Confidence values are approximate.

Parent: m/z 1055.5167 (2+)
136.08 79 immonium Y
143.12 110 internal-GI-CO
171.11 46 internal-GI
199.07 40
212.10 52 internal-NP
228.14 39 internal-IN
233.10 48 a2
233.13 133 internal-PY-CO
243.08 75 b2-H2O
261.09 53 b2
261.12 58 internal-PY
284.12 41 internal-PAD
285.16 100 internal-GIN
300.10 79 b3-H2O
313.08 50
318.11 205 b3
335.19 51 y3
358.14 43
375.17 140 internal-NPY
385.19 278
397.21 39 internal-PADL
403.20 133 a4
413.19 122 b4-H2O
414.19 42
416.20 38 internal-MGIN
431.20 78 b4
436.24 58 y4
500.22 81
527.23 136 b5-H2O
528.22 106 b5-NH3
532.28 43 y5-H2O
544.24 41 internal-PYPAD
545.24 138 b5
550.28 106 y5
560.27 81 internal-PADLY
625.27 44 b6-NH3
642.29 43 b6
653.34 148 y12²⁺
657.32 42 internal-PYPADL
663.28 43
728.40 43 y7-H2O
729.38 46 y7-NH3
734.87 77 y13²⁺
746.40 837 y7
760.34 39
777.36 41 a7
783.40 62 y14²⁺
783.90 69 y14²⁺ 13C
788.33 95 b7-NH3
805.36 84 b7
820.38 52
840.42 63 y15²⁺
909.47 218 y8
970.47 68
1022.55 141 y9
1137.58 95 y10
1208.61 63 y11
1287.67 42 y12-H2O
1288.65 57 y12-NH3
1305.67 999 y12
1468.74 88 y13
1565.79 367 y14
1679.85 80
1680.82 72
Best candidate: EMGINPYPADLYPVNTTSK (0.99)
Modified residues: none | Elemental formula: C94H144N22O31S | Precursor mass error: +4.7 ppm | Intensity explained: 87% | Taxon: Cellulophaga lytica

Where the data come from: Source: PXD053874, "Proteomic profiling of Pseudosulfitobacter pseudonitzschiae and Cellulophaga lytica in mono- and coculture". Organisms in this study: Cellulophaga lytica and Pseudosulfitobacter pseudonitzschiae. Sample details: material: cells from agar colonies; medium: RMAR agar (1.2% agar). Protein cleavage by trypsin. Spectra were acquired by HCD fragmentation; the instrument was Orbitrap Exploris 480.